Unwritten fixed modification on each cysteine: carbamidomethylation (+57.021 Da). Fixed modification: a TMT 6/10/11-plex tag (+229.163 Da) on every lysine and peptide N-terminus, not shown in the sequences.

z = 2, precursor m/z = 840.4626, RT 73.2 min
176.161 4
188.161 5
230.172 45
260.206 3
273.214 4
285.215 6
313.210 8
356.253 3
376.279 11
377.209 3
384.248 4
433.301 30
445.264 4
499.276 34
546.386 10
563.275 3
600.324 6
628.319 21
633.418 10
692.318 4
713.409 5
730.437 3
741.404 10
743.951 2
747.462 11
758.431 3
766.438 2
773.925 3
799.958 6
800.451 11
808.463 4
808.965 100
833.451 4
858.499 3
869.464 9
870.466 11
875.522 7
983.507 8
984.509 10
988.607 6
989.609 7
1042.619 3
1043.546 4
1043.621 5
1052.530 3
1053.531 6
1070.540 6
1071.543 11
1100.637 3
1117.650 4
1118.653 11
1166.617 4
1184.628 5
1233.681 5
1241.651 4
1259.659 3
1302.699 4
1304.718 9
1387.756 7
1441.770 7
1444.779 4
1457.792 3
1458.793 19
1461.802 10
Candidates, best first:
  M[Oxidation]ADELQNSIGK	0.99
Mods: oxidation on M1
Elemental formula: C65[13C]8H124N16[15N]2O24S
Precursor error: +8.4 ppm
Cleavages seen: 9 of 10
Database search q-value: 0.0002
From protein: Methyl-accepting chemotaxis sensory transducer (Dhaf_1373, B8G2B1)
Observed mass: 1678.911 Da
Order not fixed by the main ion series: A2-D3
Ion assignments: whole tag 230.172, b3-CH4SO 499.276, y2 433.301, b4-CH4SO 628.319, y1 376.279, y5 747.462, b5-CH4SO 741.404, y4 633.418, y3 546.386, b6-CH4SO 869.464, b7-CH4SO 983.507, y7+i 989.609, y6 875.522, b8-CH4SO 1070.540, y7 988.607, b2-CH4SO 384.248, y8 1117.650, parent-CH4SO^2 808.463, b4 692.318, y6-NH3 858.499, b1 377.209, b3 563.275, y5-NH3 730.437

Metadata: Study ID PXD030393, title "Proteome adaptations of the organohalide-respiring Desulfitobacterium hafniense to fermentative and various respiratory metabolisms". The sample was sourced from Desulfitobacterium hafniense DCB-2. Sample conditions: strain: DCB-2; material: cells; extract: OFF-Gel peptide fraction; fraction: 01. The peptides result from digestion with trypsin. The fragmentation method was HCD, and the measurements were made on Orbitrap Fusion Lumos.